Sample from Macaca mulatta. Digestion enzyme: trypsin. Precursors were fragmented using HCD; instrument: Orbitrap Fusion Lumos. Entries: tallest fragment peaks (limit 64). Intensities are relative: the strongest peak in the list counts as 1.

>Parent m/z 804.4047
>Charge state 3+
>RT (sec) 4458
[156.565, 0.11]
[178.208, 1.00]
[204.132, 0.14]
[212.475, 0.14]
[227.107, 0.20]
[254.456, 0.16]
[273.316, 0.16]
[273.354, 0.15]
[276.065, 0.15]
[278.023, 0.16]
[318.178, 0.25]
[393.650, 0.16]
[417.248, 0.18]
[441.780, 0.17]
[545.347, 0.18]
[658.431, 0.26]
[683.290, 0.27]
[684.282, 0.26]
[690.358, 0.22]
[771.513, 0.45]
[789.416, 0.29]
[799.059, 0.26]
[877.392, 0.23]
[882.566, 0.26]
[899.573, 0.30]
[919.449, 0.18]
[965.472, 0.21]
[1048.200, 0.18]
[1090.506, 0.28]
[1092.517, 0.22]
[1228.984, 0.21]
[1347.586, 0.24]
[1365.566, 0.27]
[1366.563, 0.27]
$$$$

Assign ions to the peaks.
204.132 y(2), 318.178 y(3), 417.248 y(4), 545.347 y(5), 658.431 y(6), 771.513 y(7), 899.573 y(8), 965.472 y(17)++, 690.358 b(6), 789.416 b(7), 1090.506 b(10), 1365.566 b(12), 683.290 b(12)++, 877.392 b(15)++, 441.780 y(8)-NH3++, 1347.586 b(12)-H2O, 276.065 internal-DC(cam), 1366.563 b(12) 13C

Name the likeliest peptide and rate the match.
(pyro)-QLKEHAVEGDC(cam)DFQLLKVNGK
Posterior probability: 99%

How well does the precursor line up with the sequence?
That is an error of -1.2 ppm, since the calculated m/z is 804.4056.

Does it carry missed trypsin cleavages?
Yes: after K3 and K17 (2 in all).

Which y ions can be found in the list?
y2, y3, y4, y5, y6, y7, y8 and y17.